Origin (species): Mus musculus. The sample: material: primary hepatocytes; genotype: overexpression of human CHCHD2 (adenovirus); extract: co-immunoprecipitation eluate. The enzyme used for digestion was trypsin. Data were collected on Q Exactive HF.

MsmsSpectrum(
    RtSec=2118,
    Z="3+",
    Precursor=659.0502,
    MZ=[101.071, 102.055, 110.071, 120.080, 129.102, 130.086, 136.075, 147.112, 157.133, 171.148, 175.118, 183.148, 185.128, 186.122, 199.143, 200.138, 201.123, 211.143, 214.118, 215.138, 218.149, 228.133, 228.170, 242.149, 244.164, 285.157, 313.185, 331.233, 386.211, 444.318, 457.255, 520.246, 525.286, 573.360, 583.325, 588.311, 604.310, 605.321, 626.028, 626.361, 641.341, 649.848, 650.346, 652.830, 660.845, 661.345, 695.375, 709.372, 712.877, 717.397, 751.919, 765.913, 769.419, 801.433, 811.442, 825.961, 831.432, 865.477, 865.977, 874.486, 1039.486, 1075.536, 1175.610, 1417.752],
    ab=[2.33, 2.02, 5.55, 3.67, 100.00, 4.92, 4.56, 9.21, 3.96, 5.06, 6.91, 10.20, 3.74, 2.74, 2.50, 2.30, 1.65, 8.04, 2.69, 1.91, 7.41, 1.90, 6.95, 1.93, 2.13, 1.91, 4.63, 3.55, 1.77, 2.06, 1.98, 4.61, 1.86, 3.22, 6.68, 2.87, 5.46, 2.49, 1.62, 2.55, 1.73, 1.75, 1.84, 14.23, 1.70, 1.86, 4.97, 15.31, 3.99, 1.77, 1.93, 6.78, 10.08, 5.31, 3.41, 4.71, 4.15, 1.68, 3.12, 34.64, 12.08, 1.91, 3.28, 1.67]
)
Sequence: VKPLLNSIRHEDELLAK
Estimated probability: 99%
Close rivals: none close
Modified residues: none
Molecular formula: C88H151N25O26
Calculated mass: 1974.1262 Da
Error: +1.3 ppm
Matched intensity: 57%
Organism: Mus musculus
Measured neutral mass: 1974.129 Da
Peak annotations:
147.112 → y1
218.149 → y2
331.233 → y3
444.318 → y4
573.360 → y5
712.877 → y12 2+
769.419 → y13 2+
825.961 → y14 2+
874.486 → y15 2+
583.325 → y15 3+
626.028 → y16 3+
228.170 → b2
129.102 → y1-H2O
130.086 → y1-NH3
200.138 → y2-H2O
201.123 → y2-NH3
865.477 → y15-H2O 2+
865.977 → y15-NH3 2+
211.143 → b2-NH3
102.055 → E immonium
110.071 → H immonium
626.361 → y16 3+ iso1